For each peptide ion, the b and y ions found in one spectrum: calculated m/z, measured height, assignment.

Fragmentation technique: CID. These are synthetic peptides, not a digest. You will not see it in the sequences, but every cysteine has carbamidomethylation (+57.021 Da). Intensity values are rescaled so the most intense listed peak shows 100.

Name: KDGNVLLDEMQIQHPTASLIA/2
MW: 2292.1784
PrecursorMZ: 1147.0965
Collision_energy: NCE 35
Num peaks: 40
403.255 1 y(4)+
415.194 2 b(4)+
474.292 2 y(5)+
514.262 5 b(5)+
558.274 9 b(10)++
575.340 7 y(6)+
622.303 5 b(11)++
627.346 11 b(6)+
655.350 9 y(12)++
672.393 17 y(7)+
740.430 19 b(7)+
777.385 6 y(14)++
809.452 9 y(8)+
811.404 14 b(14)++
855.457 27 b(8)+
890.469 7 y(16)++
910.454 31 b(16)++
937.510 16 y(9)+
984.500 20 b(9)+
989.489 14 b(18)++
1025.536 7 y(19)++
1046.031 34 b(19)++
1050.594 17 y(10)+
1102.573 100 b(20)++
1115.540 41 b(10)+
1178.653 10 y(11)+
1243.599 7 b(11)+
1309.693 7 y(12)+
1356.683 15 b(12)+
1438.736 12 y(13)+
1484.741 12 b(13)+
1553.763 11 y(14)+
1621.800 25 b(14)+
1666.847 7 y(15)+
1718.853 3 b(15)+
1779.931 4 y(16)+
1878.999 1 y(17)+
1890.938 1 b(17)+
1977.970 1 b(18)+
1993.042 1 y(18)+

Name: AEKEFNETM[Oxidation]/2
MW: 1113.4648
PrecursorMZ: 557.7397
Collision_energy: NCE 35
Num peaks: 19
166.053 24 y(1)+
201.087 21 b(2)+
267.101 89 y(2)+
303.150 1 b(5)++
329.182 19 b(3)+
360.172 7 b(6)++
396.144 23 y(3)+
458.225 38 b(4)+
475.217 14 b(8)++
510.186 88 y(4)+
522.221 6 y(8)++
605.293 100 b(5)+
657.255 37 y(5)+
719.336 48 b(6)+
786.297 50 y(6)+
848.378 88 b(7)+
914.392 76 y(7)+
949.426 79 b(8)+
1043.435 1 y(8)+

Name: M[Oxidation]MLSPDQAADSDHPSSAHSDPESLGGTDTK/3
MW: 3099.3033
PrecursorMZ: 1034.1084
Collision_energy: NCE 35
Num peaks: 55
363.187 2 y(3)+
392.167 18 b(3)+
454.222 1 y(9)++
464.235 1 y(4)+
479.199 15 b(4)+
521.257 1 y(5)+
560.262 1 y(11)++
576.252 1 b(5)+
578.278 7 y(6)+
672.307 4 y(13)++
691.279 6 b(6)+
691.362 6 y(7)+
707.826 5 y(14)++
708.282 3 b(13)++
778.394 28 y(8)+
794.858 4 y(16)++
800.324 4 b(15)++
819.338 7 b(7)+
843.384 26 y(17)++
843.840 26 b(16)++
879.359 3 b(17)++
890.375 5 b(8)+
907.437 4 y(9)+
961.412 13 b(9)+
969.427 23 y(19)++
1004.490 86 y(10)+
1012.943 100 y(20)++
1048.918 17 b(20)++
1070.457 11 y(21)++
1076.439 16 b(10)+
1097.444 2 b(21)++
1105.975 18 y(22)++
1119.516 8 y(11)+
1141.494 19 y(23)++
1161.966 9 b(22)++
1163.471 1 b(11)+
1205.482 17 b(23)++
1205.523 17 y(24)++
1206.548 11 y(12)+
1262.024 8 b(24)++
1263.037 21 y(25)++
1278.498 9 b(12)+
1319.045 2 b(26)++
1343.607 5 y(13)+
1414.645 4 y(14)+
1415.557 10 b(13)+
1477.606 8 b(29)++
1501.677 1 y(15)+
1512.609 2 b(14)+
1588.708 1 y(16)+
1599.641 1 b(15)+
1685.761 7 y(17)+
1757.711 2 b(17)+
1822.820 4 y(18)+
1937.847 1 y(19)+

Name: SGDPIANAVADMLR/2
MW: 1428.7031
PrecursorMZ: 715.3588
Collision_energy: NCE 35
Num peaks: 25
260.088 2 b(3)+
288.203 4 y(2)+
357.140 3 b(4)+
388.210 1 y(7)++
419.243 20 y(3)+
470.225 15 b(5)+
534.270 20 y(4)+
537.292 2 y(10)++
541.262 22 b(6)+
585.819 100 y(11)++
605.308 34 y(5)+
643.332 12 y(12)++
655.305 13 b(7)+
704.376 65 y(6)+
726.342 10 b(8)+
775.413 26 y(7)+
825.410 20 b(9)+
889.456 43 y(8)+
896.447 9 b(10)+
960.493 46 y(9)+
1011.474 7 b(11)+
1073.577 5 y(10)+
1142.515 4 b(12)+
1170.630 11 y(11)+
1255.599 6 b(13)+

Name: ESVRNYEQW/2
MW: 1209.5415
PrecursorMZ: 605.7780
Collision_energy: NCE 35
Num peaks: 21
205.097 44 y(1)+
217.082 1 b(2)+
316.150 37 b(3)+
333.156 29 y(2)+
375.182 1 b(6)++
439.704 4 b(7)++
448.206 5 y(6)++
462.198 8 y(3)+
472.251 12 b(4)+
497.741 2 y(7)++
503.733 48 b(8)++
541.257 2 y(8)++
586.294 5 b(5)+
625.262 3 y(4)+
739.305 7 y(5)+
749.358 19 b(6)+
878.400 62 b(7)+
895.406 8 y(6)+
994.474 3 y(7)+
1006.459 100 b(8)+
1081.506 1 y(8)+

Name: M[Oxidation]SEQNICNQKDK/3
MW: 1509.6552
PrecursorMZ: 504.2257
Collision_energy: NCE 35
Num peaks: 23
147.113 2 y(1)+
235.075 6 b(2)+
259.650 1 y(4)++
262.140 3 y(2)+
364.117 6 b(3)+
390.235 6 y(3)+
396.687 19 y(6)++
453.229 15 y(7)++
492.176 100 b(4)+
510.251 9 y(8)++
518.293 3 y(4)+
574.280 18 y(9)++
606.219 10 b(5)+
625.269 13 b(10)++
632.336 13 y(5)+
638.801 24 y(10)++
682.317 47 y(11)++
682.782 47 b(11)++
719.303 7 b(6)+
792.367 8 y(6)+
879.333 2 b(7)+
905.451 2 y(7)+
1019.494 1 y(8)+